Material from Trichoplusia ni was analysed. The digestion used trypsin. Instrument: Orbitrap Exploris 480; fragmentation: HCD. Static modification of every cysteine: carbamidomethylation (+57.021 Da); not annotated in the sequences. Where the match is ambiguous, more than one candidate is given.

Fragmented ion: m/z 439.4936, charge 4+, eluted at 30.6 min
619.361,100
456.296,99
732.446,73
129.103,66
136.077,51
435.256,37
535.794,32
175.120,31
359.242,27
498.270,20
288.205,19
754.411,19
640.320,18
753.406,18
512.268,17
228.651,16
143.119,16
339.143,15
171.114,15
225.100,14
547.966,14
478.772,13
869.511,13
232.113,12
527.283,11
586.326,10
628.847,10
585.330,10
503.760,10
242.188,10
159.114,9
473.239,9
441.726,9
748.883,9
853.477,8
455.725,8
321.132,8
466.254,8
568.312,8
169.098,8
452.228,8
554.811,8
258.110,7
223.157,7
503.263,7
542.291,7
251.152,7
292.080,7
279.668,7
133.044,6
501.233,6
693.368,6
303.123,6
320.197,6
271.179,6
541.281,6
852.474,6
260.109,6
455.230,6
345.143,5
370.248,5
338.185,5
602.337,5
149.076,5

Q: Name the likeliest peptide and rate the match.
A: IKQESVNSHIYPAIR, 0.99

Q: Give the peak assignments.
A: imm. Y 136.077, PA internal 169.098, y1+ 175.120, HI-CO internal 223.157, SH internal 225.100, y4++ 228.651, b2+ 242.188, HI internal 251.152, QE internal 258.110, y2-NH3+ 271.179, y2+ 288.205, NSH-H2O internal 321.132, SHI internal 338.185, NSH internal 339.143, QES internal 345.143, y3+ 359.242, b3+ 370.248, y7++ 435.256, NSHI internal 452.228, y4+ 456.296, KQES internal 473.239, y8++ 478.772, b9-H2O++ 503.263, b9++ 512.268, y9-NH3++ 527.283, y9++ 535.794, y14+++ 547.966, b5-H2O+ 568.312, y10++ 585.330, b5+ 586.326, y5-NH3+ 602.337, y5+ 619.361, y11++ 628.847, y12++ 693.368, y6+ 732.446, y13-NH3++ 748.883, y7-NH3+ 852.474, y7+ 869.511

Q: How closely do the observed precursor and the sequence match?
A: The m/z calculates to 439.4942, so the error is -1.3 ppm.